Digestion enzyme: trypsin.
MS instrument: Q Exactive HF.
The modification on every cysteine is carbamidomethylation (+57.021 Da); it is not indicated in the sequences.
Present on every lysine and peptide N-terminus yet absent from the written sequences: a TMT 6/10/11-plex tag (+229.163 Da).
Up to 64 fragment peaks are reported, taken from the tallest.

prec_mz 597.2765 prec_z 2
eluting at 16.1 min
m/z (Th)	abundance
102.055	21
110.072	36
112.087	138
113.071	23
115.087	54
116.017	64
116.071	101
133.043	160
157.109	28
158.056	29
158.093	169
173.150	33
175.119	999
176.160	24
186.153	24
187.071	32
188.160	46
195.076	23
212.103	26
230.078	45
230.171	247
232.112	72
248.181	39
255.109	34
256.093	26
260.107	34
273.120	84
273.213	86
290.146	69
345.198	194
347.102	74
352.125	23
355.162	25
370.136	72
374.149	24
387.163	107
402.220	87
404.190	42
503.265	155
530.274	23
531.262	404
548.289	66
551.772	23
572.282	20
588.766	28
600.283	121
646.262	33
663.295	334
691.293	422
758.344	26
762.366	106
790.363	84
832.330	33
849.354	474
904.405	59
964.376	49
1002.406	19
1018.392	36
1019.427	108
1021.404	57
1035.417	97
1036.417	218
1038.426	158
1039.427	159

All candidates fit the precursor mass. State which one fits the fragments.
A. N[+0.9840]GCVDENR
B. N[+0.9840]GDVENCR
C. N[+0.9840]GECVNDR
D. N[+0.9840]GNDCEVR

Answer: C

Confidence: almost certain
Assigned peaks:
Imm-E	102.055
Imm-R-NH3	112.087
Imm-C(cam)	133.043
y1-H2O	157.109
y1-NH3	158.093
y1	175.119
GE internal	187.071
ND internal	230.078
cleaved tag	230.171
CV-CO internal	232.112
CV internal	260.107
y2-NH3	273.120
y2	290.146
b1	345.198
GEC internal	347.102
CVN internal	374.149
y3-NH3	387.163
b2	402.220
y3	404.190
b3	531.262
prec-NH3^2	588.766
y5-NH3	646.262
y5	663.295
b4	691.293
a5	762.366
b5	790.363
y7-NH3	832.330
y7	849.354
b6	904.405
b7-NH3	1002.406
b7	1019.427